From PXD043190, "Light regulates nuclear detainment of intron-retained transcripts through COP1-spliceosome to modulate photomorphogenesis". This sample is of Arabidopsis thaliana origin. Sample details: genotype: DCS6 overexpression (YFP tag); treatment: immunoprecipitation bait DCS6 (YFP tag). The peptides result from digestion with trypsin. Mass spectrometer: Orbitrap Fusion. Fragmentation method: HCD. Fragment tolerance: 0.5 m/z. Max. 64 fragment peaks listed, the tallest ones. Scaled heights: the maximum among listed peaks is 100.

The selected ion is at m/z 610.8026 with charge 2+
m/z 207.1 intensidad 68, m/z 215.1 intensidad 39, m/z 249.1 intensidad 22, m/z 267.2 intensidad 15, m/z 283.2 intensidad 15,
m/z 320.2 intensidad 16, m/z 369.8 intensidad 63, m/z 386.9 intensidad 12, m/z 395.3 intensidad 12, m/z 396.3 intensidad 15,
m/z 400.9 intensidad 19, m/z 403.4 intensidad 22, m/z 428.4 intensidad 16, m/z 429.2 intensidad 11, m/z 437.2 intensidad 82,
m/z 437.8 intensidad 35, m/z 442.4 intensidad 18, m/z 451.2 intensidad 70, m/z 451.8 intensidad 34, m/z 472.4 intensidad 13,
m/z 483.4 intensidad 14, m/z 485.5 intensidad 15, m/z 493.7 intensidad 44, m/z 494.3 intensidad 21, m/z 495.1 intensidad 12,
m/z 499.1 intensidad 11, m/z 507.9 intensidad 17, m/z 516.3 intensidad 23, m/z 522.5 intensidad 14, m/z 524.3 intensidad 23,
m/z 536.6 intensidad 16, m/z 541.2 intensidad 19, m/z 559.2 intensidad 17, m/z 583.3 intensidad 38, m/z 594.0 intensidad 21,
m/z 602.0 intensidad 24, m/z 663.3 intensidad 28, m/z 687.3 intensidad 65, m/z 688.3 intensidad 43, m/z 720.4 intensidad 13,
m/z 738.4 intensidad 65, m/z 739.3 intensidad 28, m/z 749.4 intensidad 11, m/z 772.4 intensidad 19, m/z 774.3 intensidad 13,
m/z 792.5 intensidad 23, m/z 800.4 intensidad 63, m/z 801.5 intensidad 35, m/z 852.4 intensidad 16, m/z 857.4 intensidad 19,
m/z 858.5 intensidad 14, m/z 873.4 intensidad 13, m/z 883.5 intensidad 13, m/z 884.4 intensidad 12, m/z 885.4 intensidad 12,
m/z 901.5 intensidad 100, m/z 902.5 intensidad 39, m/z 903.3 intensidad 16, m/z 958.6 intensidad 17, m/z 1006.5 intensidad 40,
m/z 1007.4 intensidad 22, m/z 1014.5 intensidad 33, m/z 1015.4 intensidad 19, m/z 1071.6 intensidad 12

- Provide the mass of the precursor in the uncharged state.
  The calculation (m/z − 1.00728) × 2 returns 1219.591 Da.

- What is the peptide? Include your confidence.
  TLKEHEYIGM (confidence 0.99)

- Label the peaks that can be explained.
  m/z 207.1: y(2)+
m/z 320.2: y(3)+
m/z 483.4: y(4)+
m/z 749.4: y(6)+
m/z 1006.5: y(8)+
m/z 215.1: b(2)+
m/z 472.4: b(4)+
m/z 738.4: b(6)+
m/z 369.8: b(6)++
m/z 901.5: b(7)+
m/z 451.2: b(7)++
m/z 1014.5: b(8)+
m/z 1071.6: b(9)+
m/z 720.4: b(6)-H2O+
m/z 883.5: b(7)-H2O+
m/z 873.4: a(7)+
m/z 602.0: precursor-H2O++
m/z 739.3: b(6)+ isotope
m/z 902.5: b(7)+ isotope
m/z 1007.4: y(8)+ isotope
m/z 1015.4: b(8)+ isotope

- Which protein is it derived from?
  Geranylgeranyl diphosphate reductase, chloroplastic (CHLP, Q9CA67), residues 135 to 144.

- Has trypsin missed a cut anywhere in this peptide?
  1; cleavage was missed after K3.

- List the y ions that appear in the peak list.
  y2, y3, y4, y6 and y8.

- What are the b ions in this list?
  b2, b4, b6, b7, b8 and b9.